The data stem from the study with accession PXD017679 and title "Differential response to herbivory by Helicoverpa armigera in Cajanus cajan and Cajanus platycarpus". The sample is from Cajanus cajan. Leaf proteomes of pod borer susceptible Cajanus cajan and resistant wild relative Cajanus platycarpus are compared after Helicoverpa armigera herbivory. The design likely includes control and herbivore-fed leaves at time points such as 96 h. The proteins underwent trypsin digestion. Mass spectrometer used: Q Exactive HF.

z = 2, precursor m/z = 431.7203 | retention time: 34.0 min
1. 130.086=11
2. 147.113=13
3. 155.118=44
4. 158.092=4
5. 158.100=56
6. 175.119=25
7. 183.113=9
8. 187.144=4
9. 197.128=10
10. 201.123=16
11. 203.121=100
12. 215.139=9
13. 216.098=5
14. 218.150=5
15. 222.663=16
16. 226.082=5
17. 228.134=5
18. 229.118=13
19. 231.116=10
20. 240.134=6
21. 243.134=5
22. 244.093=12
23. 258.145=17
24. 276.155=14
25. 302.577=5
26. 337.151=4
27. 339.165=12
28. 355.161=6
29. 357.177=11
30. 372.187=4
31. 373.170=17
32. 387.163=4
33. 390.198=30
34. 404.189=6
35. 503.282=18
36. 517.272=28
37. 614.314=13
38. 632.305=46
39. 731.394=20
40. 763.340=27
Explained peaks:
130.086,y1-NH3+
147.113,y1+
201.123,internal VE-CO
203.121,a2+
215.139,internal EI-CO
216.098,internal NE-CO
226.082,internal NE-H2O
228.134,internal IN
229.118,internal VE
231.116,b2+
243.134,internal EI
244.093,internal NE
258.145,y2-H2O+
276.155,y2+
339.165,internal EIN-H2O
357.177,internal EIN
372.187,y3-H2O+
373.170,y3-NH3+
390.198,y3+
503.282,y4+
614.314,y5-H2O+
731.394,y6+
Assignment: MVEINEK
Confidence: 98%
Calculated monoisotopic mass: 861.4266 Da; Intensity explained: 54%; Backbone bonds with an ion: 6 of 6; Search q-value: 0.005